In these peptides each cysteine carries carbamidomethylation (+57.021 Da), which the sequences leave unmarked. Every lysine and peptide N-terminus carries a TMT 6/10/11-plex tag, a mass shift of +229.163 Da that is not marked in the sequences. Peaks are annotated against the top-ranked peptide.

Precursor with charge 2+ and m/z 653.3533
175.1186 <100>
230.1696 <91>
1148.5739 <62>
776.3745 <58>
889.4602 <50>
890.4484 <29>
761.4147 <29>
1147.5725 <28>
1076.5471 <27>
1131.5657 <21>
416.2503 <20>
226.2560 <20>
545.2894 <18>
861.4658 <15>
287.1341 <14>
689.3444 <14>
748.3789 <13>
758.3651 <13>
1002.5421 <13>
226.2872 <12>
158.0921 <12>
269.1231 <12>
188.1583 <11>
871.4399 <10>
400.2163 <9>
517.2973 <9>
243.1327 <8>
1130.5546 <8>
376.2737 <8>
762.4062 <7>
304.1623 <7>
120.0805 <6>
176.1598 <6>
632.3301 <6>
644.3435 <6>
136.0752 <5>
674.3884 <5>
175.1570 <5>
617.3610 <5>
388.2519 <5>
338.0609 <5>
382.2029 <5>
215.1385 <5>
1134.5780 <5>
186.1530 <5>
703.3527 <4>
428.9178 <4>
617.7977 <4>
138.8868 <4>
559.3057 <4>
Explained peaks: {"y(1) +R": 175.1186, "y(2) +E": 304.1623, "y(5) +SLL": 617.3610, "y(6) +G": 674.3884, "y(7) +S": 761.4147, "y(8) +E": 890.4484, "b(1) +W": 416.2503, "b(2) +E": 545.2894, "b(3) +S": 632.3301, "b(4) +G": 689.3444, "b(5) +S": 776.3745, "b(6) +L": 889.4602, "b(7) +L": 1002.5421, "y(1)-NH3": 158.0921, "y(2)-NH3": 287.1341, "y(3)-NH3": 400.2163, "b(5)-H2O": 758.3651, "b(6)-H2O": 871.4399, "a(1)": 388.2519, "a(2)": 517.2973, "a(5)": 748.3789, "a(6)": 861.4658, "p-H2O++": 644.3435, "internal LE-CO": 215.1385, "internal LE": 243.1327, "cleaved tag": 230.1696}
Proposed sequence: WESGSLLER 0.99
Modifications: only the fixed ones
Monoisotopic mass: 1304.6928 Da
Precursor error: -0.5 ppm
Matched intensity: 67%
Order taken from the database: none

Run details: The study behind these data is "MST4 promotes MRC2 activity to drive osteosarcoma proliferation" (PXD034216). The sample originates from Homo sapiens. Recorded for this sample: strain: SaOS-2; material: osteosarcoma cells; tmt mix: MST4 overexpression and empty vector control, three replicates each. Enzyme used for proteolysis: trypsin. Tandem mass spectra were obtained on Orbitrap Fusion by means of HCD fragmentation.